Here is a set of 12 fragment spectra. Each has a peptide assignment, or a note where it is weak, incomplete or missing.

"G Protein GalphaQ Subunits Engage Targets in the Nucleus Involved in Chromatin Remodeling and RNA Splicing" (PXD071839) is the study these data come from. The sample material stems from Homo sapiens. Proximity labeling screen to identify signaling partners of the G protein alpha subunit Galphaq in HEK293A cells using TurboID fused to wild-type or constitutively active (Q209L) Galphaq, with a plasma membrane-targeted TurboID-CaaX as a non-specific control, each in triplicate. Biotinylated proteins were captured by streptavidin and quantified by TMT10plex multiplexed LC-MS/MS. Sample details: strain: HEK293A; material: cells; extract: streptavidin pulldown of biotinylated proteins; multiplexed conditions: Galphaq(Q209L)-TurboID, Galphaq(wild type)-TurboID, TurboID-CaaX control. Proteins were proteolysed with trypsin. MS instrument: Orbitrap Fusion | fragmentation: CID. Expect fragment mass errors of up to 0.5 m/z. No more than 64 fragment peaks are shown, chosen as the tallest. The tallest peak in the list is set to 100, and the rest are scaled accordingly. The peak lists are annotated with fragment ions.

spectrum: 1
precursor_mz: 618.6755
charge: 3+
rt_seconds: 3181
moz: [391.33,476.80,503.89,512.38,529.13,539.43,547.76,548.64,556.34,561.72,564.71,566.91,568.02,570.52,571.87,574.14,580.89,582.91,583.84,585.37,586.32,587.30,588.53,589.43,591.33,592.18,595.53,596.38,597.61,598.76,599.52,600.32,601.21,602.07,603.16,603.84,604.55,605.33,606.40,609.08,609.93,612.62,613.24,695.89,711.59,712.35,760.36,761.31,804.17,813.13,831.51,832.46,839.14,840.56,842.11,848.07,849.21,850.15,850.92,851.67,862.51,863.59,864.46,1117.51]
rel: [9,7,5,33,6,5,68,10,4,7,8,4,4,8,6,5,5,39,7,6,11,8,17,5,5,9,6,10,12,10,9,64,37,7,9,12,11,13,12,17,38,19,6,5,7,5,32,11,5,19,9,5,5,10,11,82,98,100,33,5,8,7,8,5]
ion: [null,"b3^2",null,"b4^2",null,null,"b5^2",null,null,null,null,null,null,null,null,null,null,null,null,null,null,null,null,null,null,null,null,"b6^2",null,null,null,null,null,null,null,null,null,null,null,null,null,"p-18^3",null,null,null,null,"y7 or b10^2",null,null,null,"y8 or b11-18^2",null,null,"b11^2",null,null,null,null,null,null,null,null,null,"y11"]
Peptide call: [+304.2071]-K[+304.2071]SQAAPGSSPC[+57.0215]R
Probability: 99%
Modified residues: a TMTpro tag on the N-terminus, a TMTpro tag on K1 and carbamidomethylation on C11
Backbone bonds with an ion: 6 of 11
Protein: Actin filament-associated protein 1 (AFAP1, Q8N556)
Position in protein: 703-714
Taxon: Homo sapiens

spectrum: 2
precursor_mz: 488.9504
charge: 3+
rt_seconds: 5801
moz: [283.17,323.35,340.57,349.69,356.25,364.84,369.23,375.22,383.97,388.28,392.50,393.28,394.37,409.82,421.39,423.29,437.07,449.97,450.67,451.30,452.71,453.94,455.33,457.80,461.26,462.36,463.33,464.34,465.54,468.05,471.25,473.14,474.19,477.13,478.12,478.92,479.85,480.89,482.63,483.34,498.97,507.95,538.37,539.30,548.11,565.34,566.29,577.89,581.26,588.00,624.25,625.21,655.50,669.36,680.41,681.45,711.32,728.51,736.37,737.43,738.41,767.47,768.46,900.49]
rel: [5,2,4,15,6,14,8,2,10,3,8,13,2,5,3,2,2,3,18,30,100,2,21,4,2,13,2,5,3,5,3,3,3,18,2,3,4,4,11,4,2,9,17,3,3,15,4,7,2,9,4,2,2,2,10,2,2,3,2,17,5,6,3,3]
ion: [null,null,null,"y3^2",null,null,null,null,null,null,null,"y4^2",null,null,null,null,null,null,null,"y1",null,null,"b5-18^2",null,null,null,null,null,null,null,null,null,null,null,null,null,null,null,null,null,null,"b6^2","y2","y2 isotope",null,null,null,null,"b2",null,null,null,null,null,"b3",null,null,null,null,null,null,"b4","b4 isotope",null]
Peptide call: [+304.2071]-LYVSC[+57.0215]SK[+304.2071]
Probability: 90%
Other candidates: [+304.2071]-STMLYNK[+304.2071] (5%)
Modified residues: a TMTpro tag on the N-terminus, carbamidomethylation on C5 and a TMTpro tag on K7
Backbone bonds with an ion: 5 of 6
Protein: Calmodulin-regulated spectrin-associated protein 1 (CAMSAP1, Q5T5Y3)
Position in protein: 715-721
Taxon: Homo sapiens

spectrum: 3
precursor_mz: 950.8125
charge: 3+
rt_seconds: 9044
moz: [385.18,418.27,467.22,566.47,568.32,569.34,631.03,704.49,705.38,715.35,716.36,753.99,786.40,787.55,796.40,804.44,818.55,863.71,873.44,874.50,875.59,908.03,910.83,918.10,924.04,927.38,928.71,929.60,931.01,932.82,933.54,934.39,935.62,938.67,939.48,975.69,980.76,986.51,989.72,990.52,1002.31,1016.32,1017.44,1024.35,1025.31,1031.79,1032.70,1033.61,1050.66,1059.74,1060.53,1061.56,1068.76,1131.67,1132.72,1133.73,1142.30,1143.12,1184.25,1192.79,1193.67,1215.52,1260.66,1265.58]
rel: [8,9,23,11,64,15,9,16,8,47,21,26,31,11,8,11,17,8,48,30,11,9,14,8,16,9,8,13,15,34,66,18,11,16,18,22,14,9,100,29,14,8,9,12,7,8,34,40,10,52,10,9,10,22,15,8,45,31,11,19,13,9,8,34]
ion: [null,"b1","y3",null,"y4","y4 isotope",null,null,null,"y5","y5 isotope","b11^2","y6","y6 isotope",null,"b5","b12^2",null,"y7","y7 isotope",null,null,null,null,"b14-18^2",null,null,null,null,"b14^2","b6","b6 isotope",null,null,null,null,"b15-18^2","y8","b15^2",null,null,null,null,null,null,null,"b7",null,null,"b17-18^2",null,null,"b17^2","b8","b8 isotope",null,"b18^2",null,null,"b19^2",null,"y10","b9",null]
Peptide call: [+304.2071]-ISAEVEVVEM[+15.9949]VENDISAFTYER
Probability: 99%
Modified residues: a TMTpro tag on the N-terminus and oxidation on M10
Backbone bonds with an ion: 14 of 21
Protein: Solute carrier family 12 member 7 (SLC12A7, Q9Y666)
Position in protein: 904-925
Taxon: Homo sapiens

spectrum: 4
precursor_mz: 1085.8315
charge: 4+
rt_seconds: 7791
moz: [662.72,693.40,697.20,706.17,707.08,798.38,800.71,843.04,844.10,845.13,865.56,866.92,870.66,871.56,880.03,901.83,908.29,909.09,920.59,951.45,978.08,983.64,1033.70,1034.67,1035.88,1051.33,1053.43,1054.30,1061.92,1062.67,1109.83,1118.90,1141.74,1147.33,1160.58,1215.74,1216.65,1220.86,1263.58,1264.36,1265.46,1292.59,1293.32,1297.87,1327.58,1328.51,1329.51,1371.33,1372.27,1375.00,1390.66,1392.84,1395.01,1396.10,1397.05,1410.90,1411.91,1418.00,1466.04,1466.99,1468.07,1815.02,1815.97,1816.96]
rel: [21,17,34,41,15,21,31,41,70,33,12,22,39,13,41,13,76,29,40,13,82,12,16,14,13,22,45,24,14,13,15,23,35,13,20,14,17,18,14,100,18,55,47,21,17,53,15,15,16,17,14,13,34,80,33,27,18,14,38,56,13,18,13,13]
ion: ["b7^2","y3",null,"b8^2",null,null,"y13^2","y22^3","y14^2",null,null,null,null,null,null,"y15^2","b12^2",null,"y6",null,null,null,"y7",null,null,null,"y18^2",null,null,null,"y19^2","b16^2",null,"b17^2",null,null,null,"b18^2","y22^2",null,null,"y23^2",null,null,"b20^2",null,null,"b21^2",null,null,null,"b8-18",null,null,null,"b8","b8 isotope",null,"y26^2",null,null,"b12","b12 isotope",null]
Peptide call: [+304.2071]-K[+304.2071]EELGASSPSYGPPNLGFVDSPSSGTHLGGLELK[+304.2071]
Probability: 99%
Modified residues: a TMTpro tag on the N-terminus, a TMTpro tag on K1 and a TMTpro tag on K34
Backbone bonds with an ion: 14 of 33
Protein: Histone-lysine N-methyltransferase 2D (KMT2D, O14686)
Position in protein: 2289-2322
Taxon: Homo sapiens

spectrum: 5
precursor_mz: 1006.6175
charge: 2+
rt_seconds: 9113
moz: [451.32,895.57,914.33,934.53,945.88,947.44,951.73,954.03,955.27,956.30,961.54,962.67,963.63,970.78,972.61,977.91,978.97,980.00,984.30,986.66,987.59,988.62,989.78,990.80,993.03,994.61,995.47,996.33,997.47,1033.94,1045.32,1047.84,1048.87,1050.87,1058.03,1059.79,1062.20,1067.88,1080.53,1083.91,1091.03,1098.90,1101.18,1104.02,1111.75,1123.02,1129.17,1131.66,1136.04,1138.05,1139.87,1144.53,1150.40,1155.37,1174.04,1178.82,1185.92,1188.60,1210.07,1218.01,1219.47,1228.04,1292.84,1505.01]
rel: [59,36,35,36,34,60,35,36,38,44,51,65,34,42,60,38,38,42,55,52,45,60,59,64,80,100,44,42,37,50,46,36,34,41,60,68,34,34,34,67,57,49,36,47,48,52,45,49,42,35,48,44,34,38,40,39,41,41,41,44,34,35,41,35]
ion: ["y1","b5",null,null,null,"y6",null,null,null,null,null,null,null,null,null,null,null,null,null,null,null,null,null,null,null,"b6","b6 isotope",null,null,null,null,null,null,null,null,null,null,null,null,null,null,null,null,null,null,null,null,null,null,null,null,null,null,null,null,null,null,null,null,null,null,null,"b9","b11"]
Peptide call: [+304.2071]-NVVMFVAQVLVGK[+304.2071]
Probability: 60%
Other candidates: [+304.2071]-TLLENLRNRFK[+304.2071] (5%); something unlisted (35%)

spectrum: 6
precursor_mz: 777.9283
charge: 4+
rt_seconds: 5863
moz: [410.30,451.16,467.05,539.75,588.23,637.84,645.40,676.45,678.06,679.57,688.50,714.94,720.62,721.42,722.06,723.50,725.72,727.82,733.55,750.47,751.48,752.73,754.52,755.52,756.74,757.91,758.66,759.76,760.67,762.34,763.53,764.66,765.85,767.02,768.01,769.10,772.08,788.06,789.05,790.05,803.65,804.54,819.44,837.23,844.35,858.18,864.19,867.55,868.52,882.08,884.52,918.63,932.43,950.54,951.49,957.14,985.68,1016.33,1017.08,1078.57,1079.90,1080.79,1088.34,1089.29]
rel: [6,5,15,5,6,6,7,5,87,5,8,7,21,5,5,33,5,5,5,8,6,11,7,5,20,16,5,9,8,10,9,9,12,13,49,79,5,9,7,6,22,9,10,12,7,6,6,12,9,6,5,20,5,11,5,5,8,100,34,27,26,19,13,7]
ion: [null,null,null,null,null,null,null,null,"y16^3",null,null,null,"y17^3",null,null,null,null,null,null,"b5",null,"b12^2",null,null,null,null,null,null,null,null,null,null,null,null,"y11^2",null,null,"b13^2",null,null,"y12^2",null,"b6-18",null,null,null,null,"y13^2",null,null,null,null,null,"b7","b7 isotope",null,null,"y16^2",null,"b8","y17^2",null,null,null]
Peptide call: [+304.2071]-TVTSGSIQPVTQAPQAGQMVDTK[+304.2071]R
Probability: 90%
Modified residues: a TMTpro tag on the N-terminus and a TMTpro tag on K23
Backbone bonds with an ion: 6 of 23
Protein: Rab11 family-interacting protein 5 (RAB11FIP5, Q9BXF6)
Position in protein: 561-584
Taxon: Homo sapiens

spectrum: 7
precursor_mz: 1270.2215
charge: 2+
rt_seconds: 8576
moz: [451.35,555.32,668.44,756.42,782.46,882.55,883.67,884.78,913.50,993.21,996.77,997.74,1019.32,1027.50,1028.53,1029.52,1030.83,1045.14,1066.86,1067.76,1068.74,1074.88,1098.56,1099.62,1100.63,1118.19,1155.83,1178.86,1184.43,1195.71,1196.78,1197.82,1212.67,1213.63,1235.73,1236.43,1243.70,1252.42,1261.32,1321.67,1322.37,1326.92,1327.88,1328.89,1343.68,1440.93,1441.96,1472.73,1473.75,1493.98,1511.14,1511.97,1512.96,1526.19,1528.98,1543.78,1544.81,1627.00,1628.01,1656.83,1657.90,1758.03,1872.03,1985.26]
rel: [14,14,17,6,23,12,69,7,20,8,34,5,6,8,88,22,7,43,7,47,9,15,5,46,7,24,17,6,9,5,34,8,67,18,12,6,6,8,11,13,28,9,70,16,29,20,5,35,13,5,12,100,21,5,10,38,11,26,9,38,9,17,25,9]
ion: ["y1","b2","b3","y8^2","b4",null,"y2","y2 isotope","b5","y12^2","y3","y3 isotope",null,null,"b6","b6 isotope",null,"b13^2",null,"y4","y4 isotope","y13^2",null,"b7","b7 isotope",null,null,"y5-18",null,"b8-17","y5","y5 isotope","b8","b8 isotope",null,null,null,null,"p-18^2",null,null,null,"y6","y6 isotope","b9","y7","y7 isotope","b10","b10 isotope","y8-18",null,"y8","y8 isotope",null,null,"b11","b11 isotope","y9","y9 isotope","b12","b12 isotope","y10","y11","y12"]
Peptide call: [+304.2071]-SYLNMDAIMEAIK[+304.2071]K[+304.2071]
Probability: 99%
Modified residues: a TMTpro tag on the N-terminus, a TMTpro tag on K13 and a TMTpro tag on K14
Backbone bonds with an ion: 13 of 13
Protein: Propionyl-CoA carboxylase alpha chain, mitochondrial (PCCA, P05165)
Position in protein: 120-133
Taxon: Homo sapiens

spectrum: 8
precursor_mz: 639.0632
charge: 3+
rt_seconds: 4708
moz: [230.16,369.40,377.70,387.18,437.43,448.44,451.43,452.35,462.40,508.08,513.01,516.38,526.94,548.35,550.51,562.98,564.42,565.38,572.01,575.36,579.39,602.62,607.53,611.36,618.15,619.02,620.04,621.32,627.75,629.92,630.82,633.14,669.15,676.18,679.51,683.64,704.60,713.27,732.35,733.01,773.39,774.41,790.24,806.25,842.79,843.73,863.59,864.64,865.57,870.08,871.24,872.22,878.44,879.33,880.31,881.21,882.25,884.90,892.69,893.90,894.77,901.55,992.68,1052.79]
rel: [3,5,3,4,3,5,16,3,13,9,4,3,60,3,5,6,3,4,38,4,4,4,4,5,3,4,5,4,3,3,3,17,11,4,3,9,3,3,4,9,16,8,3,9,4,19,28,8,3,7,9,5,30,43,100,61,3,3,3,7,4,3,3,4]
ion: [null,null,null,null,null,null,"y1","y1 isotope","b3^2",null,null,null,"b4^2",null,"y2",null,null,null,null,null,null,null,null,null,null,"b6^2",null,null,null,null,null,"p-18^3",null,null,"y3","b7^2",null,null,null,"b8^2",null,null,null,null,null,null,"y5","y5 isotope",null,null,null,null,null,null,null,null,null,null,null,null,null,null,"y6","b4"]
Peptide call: [+304.2071]-K[+304.2071]SVEPSEVK[+304.2071]
Probability: 99%
Modified residues: a TMTpro tag on the N-terminus, a TMTpro tag on K1 and a TMTpro tag on K9
Backbone bonds with an ion: 5 of 8
Protein: Serine/Arginine-related protein 53 (RSRC1, Q96IZ7)
Position in protein: 253-261
Taxon: Homo sapiens

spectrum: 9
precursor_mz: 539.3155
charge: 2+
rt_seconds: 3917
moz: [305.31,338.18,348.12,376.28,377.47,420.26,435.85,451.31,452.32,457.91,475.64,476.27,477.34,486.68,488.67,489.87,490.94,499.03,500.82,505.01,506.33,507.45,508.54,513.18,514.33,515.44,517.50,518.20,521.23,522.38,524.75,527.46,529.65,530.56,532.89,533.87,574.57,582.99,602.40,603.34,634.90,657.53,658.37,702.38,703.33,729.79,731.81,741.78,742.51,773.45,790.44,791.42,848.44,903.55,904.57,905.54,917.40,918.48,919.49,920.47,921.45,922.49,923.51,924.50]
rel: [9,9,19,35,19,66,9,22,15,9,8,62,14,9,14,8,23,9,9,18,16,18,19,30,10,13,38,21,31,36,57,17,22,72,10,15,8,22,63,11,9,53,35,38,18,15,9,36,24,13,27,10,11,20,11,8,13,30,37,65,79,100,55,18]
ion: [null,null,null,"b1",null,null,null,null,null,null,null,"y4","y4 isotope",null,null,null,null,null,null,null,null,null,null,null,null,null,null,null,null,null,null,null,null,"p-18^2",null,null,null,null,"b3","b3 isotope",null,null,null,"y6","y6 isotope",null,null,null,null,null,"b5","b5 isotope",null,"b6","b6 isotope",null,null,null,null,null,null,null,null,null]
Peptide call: [+304.2071]-APESTLR
Probability: 85%
Other candidates: something unlisted (15%)
Modified residues: a TMTpro tag on the N-terminus
Backbone bonds with an ion: 4 of 6
Protein: HAUS augmin-like complex subunit 5 (HAUS5, O94927)
Position in protein: 26-32
Taxon: Homo sapiens

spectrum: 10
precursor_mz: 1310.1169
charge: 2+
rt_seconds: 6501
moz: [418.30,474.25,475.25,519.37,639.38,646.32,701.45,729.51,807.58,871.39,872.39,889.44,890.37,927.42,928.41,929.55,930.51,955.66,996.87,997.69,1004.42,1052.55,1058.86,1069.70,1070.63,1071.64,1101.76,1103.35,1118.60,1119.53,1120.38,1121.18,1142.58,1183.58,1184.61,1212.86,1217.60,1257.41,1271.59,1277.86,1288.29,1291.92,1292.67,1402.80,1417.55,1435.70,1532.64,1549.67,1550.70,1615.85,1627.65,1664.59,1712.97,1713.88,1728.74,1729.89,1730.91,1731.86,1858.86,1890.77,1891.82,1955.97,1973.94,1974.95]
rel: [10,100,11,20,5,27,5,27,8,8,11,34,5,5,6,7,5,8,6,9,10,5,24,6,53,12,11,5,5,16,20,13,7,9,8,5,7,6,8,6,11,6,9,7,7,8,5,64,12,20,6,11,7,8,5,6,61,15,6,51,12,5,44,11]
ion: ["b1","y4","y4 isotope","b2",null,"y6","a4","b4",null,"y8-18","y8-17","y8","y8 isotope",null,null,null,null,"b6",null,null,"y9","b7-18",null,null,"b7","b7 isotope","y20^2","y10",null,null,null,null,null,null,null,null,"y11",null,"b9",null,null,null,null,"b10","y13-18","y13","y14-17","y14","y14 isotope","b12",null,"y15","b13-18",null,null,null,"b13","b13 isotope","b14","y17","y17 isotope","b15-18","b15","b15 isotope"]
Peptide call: [+304.2071]-LTPLPEDNSMNVDQDGDPSDR
Probability: 99%
Modified residues: a TMTpro tag on the N-terminus
Backbone bonds with an ion: 14 of 20
Protein: DNA-dependent protein kinase catalytic subunit (PRKDC, P78527)
Position in protein: 3197-3217
Taxon: Homo sapiens

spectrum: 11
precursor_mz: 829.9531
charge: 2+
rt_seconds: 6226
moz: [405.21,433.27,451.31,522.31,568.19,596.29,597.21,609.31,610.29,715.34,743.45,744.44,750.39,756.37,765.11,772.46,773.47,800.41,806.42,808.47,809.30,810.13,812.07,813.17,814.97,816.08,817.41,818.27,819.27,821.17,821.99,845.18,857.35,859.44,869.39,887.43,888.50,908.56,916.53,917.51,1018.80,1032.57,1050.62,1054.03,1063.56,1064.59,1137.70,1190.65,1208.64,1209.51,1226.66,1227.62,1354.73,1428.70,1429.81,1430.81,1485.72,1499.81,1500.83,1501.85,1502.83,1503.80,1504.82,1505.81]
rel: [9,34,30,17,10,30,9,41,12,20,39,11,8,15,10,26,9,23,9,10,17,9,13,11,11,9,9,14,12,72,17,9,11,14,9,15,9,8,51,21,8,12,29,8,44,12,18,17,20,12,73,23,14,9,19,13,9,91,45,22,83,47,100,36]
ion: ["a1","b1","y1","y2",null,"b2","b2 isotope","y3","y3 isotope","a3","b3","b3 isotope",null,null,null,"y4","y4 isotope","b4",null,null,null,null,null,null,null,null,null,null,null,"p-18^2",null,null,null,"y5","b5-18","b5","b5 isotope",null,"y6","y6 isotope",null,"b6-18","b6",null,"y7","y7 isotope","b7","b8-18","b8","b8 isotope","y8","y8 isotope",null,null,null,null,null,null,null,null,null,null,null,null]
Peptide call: [+304.2071]-QYFGSYSAK[+304.2071]
Probability: 99%
Modified residues: a TMTpro tag on the N-terminus and a TMTpro tag on K9
Backbone bonds with an ion: 8 of 8
Protein: Immunoglobulin superfamily member 3 (IGSF3, O75054)
Position in protein: 128-136
Taxon: Homo sapiens

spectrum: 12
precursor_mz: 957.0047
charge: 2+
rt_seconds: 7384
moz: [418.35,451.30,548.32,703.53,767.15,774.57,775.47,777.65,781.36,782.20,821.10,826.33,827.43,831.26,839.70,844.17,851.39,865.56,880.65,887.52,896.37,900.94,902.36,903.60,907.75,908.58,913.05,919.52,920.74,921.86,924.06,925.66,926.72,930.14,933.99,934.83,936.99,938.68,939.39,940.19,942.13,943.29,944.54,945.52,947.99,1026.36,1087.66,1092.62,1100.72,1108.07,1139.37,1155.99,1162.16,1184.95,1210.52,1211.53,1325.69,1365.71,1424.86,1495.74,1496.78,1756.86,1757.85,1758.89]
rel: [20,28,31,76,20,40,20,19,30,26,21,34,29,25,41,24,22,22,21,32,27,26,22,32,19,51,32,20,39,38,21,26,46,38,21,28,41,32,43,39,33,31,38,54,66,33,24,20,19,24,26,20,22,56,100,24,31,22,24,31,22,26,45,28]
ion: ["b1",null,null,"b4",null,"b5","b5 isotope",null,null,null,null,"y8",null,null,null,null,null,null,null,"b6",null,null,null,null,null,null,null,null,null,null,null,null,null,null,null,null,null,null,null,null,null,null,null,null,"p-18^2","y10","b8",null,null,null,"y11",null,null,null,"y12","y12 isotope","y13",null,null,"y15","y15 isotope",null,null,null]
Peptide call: [+304.2071]-LAVDALAEGGSEAYSR
Probability: 90%
Modified residues: a TMTpro tag on the N-terminus
Backbone bonds with an ion: 6 of 15
Protein: Protein FAM83H (FAM83H, Q6ZRV2)
Position in protein: 30-45
Taxon: Homo sapiens